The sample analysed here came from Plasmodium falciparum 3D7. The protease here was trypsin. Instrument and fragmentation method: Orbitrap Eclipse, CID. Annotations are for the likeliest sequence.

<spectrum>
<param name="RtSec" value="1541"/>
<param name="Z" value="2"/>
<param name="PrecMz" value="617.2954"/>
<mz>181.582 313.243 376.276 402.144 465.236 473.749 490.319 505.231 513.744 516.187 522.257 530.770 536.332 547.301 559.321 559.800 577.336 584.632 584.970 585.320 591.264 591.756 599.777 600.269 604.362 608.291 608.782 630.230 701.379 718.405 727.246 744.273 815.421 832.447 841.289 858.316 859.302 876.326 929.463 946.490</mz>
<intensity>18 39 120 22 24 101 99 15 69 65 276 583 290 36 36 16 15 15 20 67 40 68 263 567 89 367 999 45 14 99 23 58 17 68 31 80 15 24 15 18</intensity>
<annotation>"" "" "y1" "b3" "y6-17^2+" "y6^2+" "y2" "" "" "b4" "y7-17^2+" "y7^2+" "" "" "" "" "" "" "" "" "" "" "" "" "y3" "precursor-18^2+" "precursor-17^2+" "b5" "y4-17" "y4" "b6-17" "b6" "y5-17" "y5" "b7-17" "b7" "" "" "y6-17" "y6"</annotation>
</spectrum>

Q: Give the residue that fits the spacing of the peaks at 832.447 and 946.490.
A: Measured gap 114.043 versus residue mass 114.043: a match to asparagine (N).

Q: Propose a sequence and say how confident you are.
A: (+42.01)-MNNNNNNK(+229.16)
Assignment confidence: 99%
Lower-ranked matches: none

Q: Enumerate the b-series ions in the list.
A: b3, b4, b5, b6 and b7.